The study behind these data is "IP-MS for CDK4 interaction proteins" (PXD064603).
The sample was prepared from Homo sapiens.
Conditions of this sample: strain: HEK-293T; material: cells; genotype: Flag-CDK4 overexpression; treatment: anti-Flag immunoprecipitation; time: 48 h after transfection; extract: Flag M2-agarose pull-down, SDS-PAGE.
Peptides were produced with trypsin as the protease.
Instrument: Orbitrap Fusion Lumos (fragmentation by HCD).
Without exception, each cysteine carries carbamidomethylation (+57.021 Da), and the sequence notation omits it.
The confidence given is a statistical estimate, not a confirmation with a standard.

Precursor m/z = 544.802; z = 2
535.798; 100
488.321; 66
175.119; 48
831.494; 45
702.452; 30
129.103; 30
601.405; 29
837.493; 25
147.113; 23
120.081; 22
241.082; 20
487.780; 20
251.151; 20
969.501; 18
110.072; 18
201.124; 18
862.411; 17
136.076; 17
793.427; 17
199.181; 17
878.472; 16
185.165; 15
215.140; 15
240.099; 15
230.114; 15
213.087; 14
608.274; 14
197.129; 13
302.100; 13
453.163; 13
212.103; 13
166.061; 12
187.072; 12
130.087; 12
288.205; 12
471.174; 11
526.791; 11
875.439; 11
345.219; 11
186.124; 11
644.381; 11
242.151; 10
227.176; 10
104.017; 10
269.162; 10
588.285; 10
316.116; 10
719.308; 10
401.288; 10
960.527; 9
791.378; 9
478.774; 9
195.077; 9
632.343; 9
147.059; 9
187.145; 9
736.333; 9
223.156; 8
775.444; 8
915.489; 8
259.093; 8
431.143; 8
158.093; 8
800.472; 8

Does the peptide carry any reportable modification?
The answer is no.

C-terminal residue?
Arginine (R).

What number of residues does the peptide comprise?
Number of residues: 9.

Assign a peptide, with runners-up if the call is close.
QEETISIIR [firm]

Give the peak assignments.
158.093,y1-17
175.119,y1
230.114,a2
240.099,b2-18
241.082,b2-17
288.205,y2
401.288,y3
471.174,b4-17
488.321,y4
535.798,p-18^2
601.405,y5
702.452,y6
831.494,y7

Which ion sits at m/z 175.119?
The ion observed at m/z 175.119 is y1. It represents the last residue (R), charge 1+.

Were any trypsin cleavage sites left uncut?
There are none.

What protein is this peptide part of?
Transmembrane protein 94 (TMEM94, Q12767), residues 1069 to 1077.